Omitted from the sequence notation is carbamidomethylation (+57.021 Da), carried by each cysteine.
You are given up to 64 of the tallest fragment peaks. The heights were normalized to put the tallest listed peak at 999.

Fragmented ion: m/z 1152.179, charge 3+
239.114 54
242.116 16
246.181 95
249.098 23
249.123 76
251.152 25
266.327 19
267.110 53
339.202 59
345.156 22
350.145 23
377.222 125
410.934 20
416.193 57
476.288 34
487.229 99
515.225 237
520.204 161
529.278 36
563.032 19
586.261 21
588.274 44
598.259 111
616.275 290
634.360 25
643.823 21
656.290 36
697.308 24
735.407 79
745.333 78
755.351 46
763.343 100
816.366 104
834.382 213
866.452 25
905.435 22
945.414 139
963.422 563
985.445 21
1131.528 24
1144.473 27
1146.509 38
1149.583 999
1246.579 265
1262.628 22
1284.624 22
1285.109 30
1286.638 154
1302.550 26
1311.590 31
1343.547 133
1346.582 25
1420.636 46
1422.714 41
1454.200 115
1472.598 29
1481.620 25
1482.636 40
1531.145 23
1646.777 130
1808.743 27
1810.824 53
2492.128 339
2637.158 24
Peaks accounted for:
y2 246.18
y3 377.22
y4 476.29
y6 634.36
y7 735.41
y8 866.45
y10 1149.58
y11 1286.64
y11²⁺ 643.82
y14 1646.78
y15²⁺ 905.44
y21 2492.13
y21²⁺ 1246.58
y23²⁺ 1346.58
b2 249.12
b4 515.23
b5 616.28
b6 763.34
b7 834.38
b8 963.42
b13 1482.64
b15 1808.74
y22-NH3²⁺ 1302.55
b5-H2O 598.26
b6-H2O 745.33
b7-H2O 816.37
b8-H2O 945.41
b19-H2O²⁺ 1144.47
a4 487.23
a5 588.27
parent-NH3³⁺ 1146.51
int(HT) 239.11
int(EH-H2O) 249.10
int(LH) 251.15
int(EH) 267.11
int(PGSYD) 520.20
Top candidate: TFEHTFAEPGSYDYYCSLHPWMTGTVMVK, near certain
Intensity explained: 82%
Backbone bonds with an ion: 17 of 28
Organism: Nitrososphaera viennensis
Neutral mass: 3453.515 Da
Order not shown by the fragments: T1-F2, E3-H4, P9-D13, C16-L18, P20-W21, G24-T25, V28-K29

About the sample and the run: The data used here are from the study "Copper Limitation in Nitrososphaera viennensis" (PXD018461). Taxon: Nitrososphaera viennensis EN76. The digestion used trypsin. The mass spectrometer was Q Exactive Plus. Fragment peaks have been charge-reduced to 1+ wherever their charge could be determined.